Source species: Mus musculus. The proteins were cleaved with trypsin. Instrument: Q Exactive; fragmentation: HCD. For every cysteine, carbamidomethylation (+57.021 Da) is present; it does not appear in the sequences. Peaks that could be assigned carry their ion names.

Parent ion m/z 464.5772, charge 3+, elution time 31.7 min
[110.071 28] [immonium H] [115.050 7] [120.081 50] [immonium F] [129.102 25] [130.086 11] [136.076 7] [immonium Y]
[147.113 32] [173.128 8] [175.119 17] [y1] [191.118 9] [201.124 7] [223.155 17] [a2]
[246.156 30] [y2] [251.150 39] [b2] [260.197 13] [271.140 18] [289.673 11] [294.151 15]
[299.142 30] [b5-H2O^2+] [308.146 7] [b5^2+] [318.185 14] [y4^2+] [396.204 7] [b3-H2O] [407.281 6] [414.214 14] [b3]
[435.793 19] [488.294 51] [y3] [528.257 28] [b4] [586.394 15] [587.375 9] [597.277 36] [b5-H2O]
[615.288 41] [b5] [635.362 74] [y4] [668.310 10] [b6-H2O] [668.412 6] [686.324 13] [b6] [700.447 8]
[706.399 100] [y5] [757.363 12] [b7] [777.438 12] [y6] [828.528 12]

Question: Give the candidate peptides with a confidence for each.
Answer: HLYNSAAFK[GG]AR
Assignment confidence: 0.99
Not ruled out: none

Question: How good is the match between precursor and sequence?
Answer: Calculation gives m/z 464.5775, hence an error of -0.6 ppm.